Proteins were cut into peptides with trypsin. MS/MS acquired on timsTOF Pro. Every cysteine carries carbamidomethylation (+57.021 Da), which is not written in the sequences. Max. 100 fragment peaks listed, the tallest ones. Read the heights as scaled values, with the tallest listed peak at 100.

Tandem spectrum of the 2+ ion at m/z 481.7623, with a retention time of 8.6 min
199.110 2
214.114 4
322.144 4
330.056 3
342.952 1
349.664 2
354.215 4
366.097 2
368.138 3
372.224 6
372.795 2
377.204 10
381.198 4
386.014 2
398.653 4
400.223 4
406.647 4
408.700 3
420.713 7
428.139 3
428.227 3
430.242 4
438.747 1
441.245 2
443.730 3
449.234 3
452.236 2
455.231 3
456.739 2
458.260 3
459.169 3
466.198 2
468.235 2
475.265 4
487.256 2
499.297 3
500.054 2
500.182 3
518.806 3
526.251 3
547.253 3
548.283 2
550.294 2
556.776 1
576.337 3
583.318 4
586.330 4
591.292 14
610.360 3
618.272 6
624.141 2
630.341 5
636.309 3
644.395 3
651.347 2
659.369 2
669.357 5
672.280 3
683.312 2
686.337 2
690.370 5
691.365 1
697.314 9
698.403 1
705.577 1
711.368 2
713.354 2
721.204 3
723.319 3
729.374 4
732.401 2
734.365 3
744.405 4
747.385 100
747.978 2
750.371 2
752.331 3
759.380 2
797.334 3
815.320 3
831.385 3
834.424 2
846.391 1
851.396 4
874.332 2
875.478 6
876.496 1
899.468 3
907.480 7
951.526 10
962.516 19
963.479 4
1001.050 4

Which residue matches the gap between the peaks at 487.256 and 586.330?
Gap: 99.074 | Match: valine (V) | Residue mass: 99.068

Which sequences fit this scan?
SKGVDVTEK 0.99

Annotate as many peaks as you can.
199.110 = b2-NH3; 354.215 = b4-H2O; 372.224 = b4; 377.204 = y3; 458.260 = y4-H2O; 487.256 = b5; 586.330 = b6; 591.292 = y5; 669.357 = b7-H2O; 690.370 = y6; 729.374 = y7-H2O; 747.385 = y7; 875.478 = y8; 962.516 = precursor